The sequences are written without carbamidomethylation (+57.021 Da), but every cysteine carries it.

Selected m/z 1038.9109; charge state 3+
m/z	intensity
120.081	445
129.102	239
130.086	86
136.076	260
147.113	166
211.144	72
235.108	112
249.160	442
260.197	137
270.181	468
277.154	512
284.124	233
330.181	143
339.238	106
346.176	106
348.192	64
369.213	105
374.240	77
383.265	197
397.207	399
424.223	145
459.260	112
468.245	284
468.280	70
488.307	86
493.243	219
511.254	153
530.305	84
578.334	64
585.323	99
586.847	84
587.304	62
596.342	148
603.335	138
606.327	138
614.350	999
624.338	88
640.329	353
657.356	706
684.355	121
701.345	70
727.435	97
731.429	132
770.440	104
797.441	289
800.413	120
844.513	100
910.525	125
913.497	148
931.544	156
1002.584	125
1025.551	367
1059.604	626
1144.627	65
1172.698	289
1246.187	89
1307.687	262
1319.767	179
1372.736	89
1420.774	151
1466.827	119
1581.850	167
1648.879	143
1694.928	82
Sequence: YLFSLPIKESEIIDFFLGASLKDEVLK 0.99
PTMs: none; Elemental formula: C149H232N30O42; Theoretical neutral mass: 3113.6940 Da; Mass error: +5.4 ppm; Explained intensity: 54%; Bond coverage: 19 of 26; Observed mass: 3113.711 Da; Order not fixed by the main ion series: Y1-L2, P6-E11, E24-V25
Explained peaks: 147.113 [y1], 260.197 [y2], 488.307 [y4], 603.335 [y5], 731.429 [y6], 844.513 [y7], 931.544 [y8], 1002.584 [y9], 1059.604 [y10], 530.305 [y10++], 586.847 [y11++], 1319.767 [y12], 1466.827 [y13], 1581.850 [y14], 1694.928 [y15], 1246.187 [y22++], 277.154 [b2], 424.223 [b3], 511.254 [b4], 624.338 [b5], 1307.687 [b11], 1420.774 [b12], 1648.879 [b14], 129.102 [y1-H2O], 130.086 [y1-NH3], 585.323 [y5-H2O], 578.334 [y11-NH3++], 493.243 [b4-H2O], 606.327 [b5-H2O], 249.160 [a2], 596.342 [a5], 211.144 [internal LP], 235.108 [internal FS], 330.181 [internal LFS-H2O], 339.238 [internal PIK], 348.192 [internal LFS], 468.280 [internal PIKE], 684.355 [internal PIKESE], 120.081 [F immonium], 136.076 [Y immonium]

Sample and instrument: The specimen is from Homo sapiens. Experimental condition: clinical group: histologically normal; time: adult; material: natural killer cells; extract: basic reversed-phase peptide fractionation; method: basic reversed-phase fractionation, LTQ Orbitrap Elite; fraction: 15. The data were collected using HCD fragmentation.